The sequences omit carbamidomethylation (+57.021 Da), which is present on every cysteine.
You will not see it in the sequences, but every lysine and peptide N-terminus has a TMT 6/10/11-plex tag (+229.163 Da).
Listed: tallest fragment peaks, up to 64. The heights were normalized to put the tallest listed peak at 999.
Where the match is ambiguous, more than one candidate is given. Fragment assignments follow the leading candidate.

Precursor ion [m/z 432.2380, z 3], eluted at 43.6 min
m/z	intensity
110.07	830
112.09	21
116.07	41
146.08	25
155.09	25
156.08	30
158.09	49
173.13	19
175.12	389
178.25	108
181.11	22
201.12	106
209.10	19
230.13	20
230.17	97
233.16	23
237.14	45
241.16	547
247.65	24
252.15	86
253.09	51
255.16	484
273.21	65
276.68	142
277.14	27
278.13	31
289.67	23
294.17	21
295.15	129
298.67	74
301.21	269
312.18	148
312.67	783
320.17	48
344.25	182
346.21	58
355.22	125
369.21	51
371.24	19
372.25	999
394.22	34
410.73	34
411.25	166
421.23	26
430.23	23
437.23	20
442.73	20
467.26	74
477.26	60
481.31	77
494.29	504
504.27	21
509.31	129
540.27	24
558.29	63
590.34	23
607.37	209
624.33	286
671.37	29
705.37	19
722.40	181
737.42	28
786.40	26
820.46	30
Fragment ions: [(175.12, "y1 +R"), (312.18, "y2 +H"), (411.25, "y3 +V"), (558.29, "y4 +M[Oxidation]"), (671.37, "y5 +I"), (786.40, "y6 +D"), (301.21, "b1 +A"), (372.25, "b2 +A"), (509.31, "b3 +H"), (255.16, "b3^2"), (624.33, "b4 +D"), (312.67, "b4^2"), (737.42, "b5 +I"), (369.21, "b5^2"), (442.73, "b6^2 +M[Oxidation]"), (158.09, "y1-NH3"), (294.17, "y2-H2O"), (295.15, "y2-NH3"), (394.22, "y3-NH3"), (494.29, "y4-CH4SO"), (540.27, "y4-H2O"), (607.37, "y5-CH4SO"), (722.40, "y6-CH4SO"), (820.46, "b6-CH4SO"), (273.21, "a1"), (344.25, "a2"), (481.31, "a3"), (181.11, "int. AH-CO"), (209.10, "int. AH"), (237.14, "int. VH"), (253.09, "int. HD"), (110.07, "immonium H"), (112.09, "immonium R-NH3"), (230.17, "tag ion")]
Leading candidate: AAHDIM[Oxidation]VHR (99%)
Mods: oxidation on M6; Formula: C52[13C]4H92N17[15N]O15S; Explained intensity: 77%; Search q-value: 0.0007; Measured neutral mass: 1293.692 Da; Order not fixed by the main ion series: none

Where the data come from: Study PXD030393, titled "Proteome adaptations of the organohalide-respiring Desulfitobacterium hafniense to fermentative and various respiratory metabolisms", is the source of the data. The sample was taken from Desulfitobacterium hafniense DCB-2. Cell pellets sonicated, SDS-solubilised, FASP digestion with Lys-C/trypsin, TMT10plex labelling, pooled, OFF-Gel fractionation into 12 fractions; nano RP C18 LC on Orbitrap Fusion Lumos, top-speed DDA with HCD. The sample: strain: DCB-2; material: cells; extract: OFF-Gel peptide fraction; fraction: 10. Proteolysis: trypsin. Spectra were recorded on Orbitrap Fusion Lumos using HCD fragmentation.